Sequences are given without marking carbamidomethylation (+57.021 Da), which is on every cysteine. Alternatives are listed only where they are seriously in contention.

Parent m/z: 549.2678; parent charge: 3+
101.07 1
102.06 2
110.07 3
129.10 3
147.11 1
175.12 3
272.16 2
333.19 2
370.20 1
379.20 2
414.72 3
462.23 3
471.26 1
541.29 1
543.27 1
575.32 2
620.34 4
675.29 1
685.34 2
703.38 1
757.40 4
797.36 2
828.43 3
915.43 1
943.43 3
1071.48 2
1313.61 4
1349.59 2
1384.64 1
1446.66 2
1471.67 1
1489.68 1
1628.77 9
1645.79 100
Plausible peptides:
1. NRREEEEQIEASR 0.99
PTMs: none
Calculated mass: 1644.7816 Da
Mass error: -0.0 ppm
Bond coverage: 7 of 12
Neutral mass: 1644.782 Da
Residues whose order the peaks leave open: N1-E5
Fragment matches: 175.12 y1, 333.19 y3, 462.23 y4, 575.32 y5, 703.38 y6, 685.34 b5, 943.43 b7, 1071.48 b8, 1313.61 b10, 1384.64 b11, 1471.67 b12, 797.36 b6-NH3, 915.43 a7, 543.27 p-H2O(3+), 1645.79 p, 101.07 imm. Q, 102.06 imm. E

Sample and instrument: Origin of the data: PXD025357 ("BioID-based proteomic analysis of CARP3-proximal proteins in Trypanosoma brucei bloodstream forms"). The biological source of the sample is Trypanosoma brucei. The sample: material: cells; time: bloodstream form. Proteins were subjected to digestion with trypsin. Spectra were acquired on Q Exactive. Charge deconvolution was applied to those fragments whose charge was readable.